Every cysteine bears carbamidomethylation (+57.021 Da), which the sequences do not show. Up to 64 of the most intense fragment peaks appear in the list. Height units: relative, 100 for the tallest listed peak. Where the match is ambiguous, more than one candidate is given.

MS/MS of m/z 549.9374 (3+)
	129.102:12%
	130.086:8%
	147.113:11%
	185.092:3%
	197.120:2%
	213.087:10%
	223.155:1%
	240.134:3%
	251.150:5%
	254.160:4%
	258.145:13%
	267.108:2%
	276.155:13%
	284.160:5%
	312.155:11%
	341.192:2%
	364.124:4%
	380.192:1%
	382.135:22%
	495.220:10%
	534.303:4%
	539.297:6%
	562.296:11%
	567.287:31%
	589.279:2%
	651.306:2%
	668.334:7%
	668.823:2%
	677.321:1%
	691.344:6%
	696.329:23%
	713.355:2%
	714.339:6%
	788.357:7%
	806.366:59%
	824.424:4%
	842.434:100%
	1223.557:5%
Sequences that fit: {"[Delta:H(2)C(2)]-EGVLHEDPRSPEEK": "highly likely, 90%"}
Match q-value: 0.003
Protein match: RPEL repeat protein (SMACR_07386, A0A8S8ZGV9)
Protein's organism: Sordaria macrospora
Observed mass: 1646.790 Da
Stretches of unproven order: E1-G2, P8-R9, S10-E12
Ions assigned: 147.113 [y1], 276.155 [y2], 589.279 [y5], 842.434 [y7], 1223.557 [y10], 668.823 [y11^2], 213.087 [b2], 312.155 [b3], 562.296 [b5], 691.344 [b6], 806.366 [b7], 129.102 [y1-18], 130.086 [y1-17], 258.145 [y2-18], 824.424 [y7-18], 788.357 [b7-18], 185.092 [a2], 284.160 [a3], 534.303 [a5], 223.155 [int(LH-28)], 251.150 [int(LH)], 254.160 [int(PR)], 267.108 [int(HE)], 341.192 [int(PRS)], 364.124 [int(HED-18)], 380.192 [int(LHE)], 382.135 [int(HED)], 495.220 [int(LHED)], 567.287 [int(PRSPE)], 696.329 [int(PRSPEE)]

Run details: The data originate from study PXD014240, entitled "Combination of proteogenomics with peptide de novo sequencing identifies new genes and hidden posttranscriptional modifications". This one is from Sordaria macrospora. Sample conditions: strain: R19027 (wild type); genotype: wild type; genome: PRJNA391581; material: mycelium; time: 7 days; medium: BMM liquid medium; method: trypsin digestion, pH 8. Protease for the digest: trypsin.